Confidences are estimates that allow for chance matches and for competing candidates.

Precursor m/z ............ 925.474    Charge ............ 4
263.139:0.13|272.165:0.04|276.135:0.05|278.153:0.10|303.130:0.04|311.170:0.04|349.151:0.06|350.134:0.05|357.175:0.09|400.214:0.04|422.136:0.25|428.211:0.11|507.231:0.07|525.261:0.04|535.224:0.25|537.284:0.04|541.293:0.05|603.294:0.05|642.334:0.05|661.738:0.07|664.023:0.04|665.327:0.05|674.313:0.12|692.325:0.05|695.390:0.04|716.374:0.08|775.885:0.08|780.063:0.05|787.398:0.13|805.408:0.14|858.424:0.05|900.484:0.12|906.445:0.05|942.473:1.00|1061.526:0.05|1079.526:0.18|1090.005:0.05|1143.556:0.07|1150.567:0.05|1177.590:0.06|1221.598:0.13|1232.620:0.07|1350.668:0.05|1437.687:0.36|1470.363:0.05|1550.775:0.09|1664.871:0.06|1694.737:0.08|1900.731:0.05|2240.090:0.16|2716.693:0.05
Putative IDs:
1) VYGEATAILAGDALLTNSFQLISEAAHPEITSHMK (confidence 90%)
Mods: none | Molecular formula: C164H260N42O53S | Monoisotopic mass: 3697.8662 Da | Matched intensity: 66% | Backbone bonds with an ion: 15 of 34 | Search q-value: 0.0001 | Source protein: Farnesyl diphosphate synthase (BG04_1373, A0A0B6AJ33) | Protein positions: 106-140 | Taxon: Priestia megaterium | Measured neutral mass: 3697.867 Da
Annotated peaks: y8 at 942.473 | y13 at 1437.687 | y9 at 1079.526 | b8 at 805.408 | b8-H2O at 787.398 | y11 at 1221.598 | b2 at 263.139 | b9-H2O at 900.484 | b7-H2O at 674.313 | y2 at 278.153 | y14 at 1550.775 | int. LAGD at 357.175 | y14^2 at 775.885 | y6 at 716.374 | b13 at 1232.620 | b12-H2O at 1143.556 | int. NSF at 349.151 | y21^2 at 1177.590 | y5 at 603.294 | int. PEITSH at 665.327 | y12 at 1350.668 | y10 at 1150.567 | int. FQ at 276.135 | y9-H2O at 1061.526 | b7 at 692.325 | int. YGE at 350.134 | int. TNS at 303.130

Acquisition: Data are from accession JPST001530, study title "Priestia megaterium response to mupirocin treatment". The sample was sourced from Priestia megaterium NBRC 15308 = ATCC 14581. Sample details: strain: NBRC 15308 (ATCC 14581). Digestion was done with trypsin. The instrument was Q Exactive.